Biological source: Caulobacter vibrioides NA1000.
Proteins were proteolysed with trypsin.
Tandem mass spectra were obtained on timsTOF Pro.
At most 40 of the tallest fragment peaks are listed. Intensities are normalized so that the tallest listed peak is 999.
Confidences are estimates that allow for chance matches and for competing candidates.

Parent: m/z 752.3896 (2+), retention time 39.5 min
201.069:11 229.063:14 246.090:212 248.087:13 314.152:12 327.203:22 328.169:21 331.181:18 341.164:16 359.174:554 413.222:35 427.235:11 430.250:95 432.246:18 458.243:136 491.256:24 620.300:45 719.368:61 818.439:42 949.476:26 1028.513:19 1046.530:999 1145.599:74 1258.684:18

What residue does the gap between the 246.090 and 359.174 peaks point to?
The match is leucine or isoleucine (L/I): gap 113.084, residue mass 113.084.

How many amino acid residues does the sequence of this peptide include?
Number of residues: 13.

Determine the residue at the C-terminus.
Residue: arginine (R).

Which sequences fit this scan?
MNLVPMVVEQTSR, 0.99

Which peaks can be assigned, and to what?
229.063 [b2-NH3] | 246.090 [b2] | 327.203 [int(NLV)] | 328.169 [int(VPM)] | 331.181 [a3] | 341.164 [b3-H2O] | 359.174 [b3] | 427.235 [int(VPMV)] | 430.250 [a4] | 458.243 [b4] | 491.256 [y4] | 620.300 [y5] | 719.368 [y6] | 818.439 [y7] | 949.476 [y8] | 1028.513 [y9-H2O] | 1046.530 [y9] | 1145.599 [y10] | 1258.684 [y11]

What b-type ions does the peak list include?
b2, b3 and b4.

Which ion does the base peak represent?
mz=1046.530; ion=y9; description=the last 9 residues (PMVVEQTSR), charge 1+